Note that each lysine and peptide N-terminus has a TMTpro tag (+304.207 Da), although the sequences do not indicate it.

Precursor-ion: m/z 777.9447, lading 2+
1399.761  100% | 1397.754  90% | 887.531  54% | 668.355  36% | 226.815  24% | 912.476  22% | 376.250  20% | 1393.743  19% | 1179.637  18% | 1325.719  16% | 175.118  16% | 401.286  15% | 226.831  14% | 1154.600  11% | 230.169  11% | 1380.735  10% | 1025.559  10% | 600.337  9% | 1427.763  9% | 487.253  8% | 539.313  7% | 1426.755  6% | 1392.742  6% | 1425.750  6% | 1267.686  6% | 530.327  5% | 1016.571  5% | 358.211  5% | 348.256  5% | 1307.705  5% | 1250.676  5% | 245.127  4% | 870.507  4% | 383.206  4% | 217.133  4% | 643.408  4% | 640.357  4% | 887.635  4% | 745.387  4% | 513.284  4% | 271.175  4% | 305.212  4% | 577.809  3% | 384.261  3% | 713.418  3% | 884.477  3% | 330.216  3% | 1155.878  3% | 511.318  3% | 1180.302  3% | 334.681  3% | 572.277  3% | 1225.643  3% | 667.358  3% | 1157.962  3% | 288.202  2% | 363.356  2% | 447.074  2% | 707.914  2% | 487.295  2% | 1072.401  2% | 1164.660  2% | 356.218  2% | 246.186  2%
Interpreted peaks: 175.118 [y1], 288.202 [y2], 401.286 [y3], 530.327 [y4], 643.408 [y5], 887.531 [y7], 1016.571 [y8], 1179.637 [y9], 376.250 [b1], 539.313 [b2], 668.355 [b3], 912.476 [b5], 1025.559 [b6], 1154.600 [b7], 1267.686 [b8], 271.175 [y2-NH3], 384.261 [y3-NH3], 870.507 [y7-NH3], 348.256 [a1], 511.318 [a2], 640.357 [a3], 884.477 [a5], 356.218 [IEL internal], 358.211 [PFI internal], 487.253 [EPFI internal], 600.337 [PFIEL internal], 713.418 [PFIELL internal], 305.212 [whole tag]
Call: AYEPFIELLR
P(correct): 99%
PTMs: only the fixed ones
Chemical formula: C68[13C]7H116N14[15N]2O19
Intensity explained: 43%
Bond coverage: 8 of 9
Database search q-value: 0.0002

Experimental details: Enzyme used for proteolysis: trypsin. Mass spectrometer: Orbitrap Fusion Lumos.